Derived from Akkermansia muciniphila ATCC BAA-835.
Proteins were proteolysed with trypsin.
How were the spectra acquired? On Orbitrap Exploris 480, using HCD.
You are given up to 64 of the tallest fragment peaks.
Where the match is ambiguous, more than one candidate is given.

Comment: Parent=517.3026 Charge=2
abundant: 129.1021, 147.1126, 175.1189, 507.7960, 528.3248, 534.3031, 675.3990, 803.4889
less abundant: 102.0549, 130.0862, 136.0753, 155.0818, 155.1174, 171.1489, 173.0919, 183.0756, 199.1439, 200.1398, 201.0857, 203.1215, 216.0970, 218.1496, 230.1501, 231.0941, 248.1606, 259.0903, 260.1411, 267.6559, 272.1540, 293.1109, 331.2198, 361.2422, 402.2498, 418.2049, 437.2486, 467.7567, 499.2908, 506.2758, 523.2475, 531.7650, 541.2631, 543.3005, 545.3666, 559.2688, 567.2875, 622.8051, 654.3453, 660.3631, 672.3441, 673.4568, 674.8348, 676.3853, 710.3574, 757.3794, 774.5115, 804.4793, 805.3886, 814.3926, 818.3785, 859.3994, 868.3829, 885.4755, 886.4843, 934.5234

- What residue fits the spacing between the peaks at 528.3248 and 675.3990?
  With a residue mass of 147.0684, phenylalanine (F) matches the gap of 147.0742.

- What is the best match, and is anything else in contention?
  VMKFPQKR
Probability correct: 90%

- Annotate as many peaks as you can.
  y_1 175.12, a_2 203.12, a_3 331.22, y_6(2+) 402.25, b_4 506.28, y_4 528.32, y_5 675.40, y_6 803.49, y_7 934.52
Probable co-eluting peptide: EETKAILTK/2 at m/z 516.80, with y_1 147.11, y_2 248.16, b_2 259.09, y_3 361.24, y_5 545.37, b_5 559.27, y_6 673.46, y_7 774.51, b_8 886.48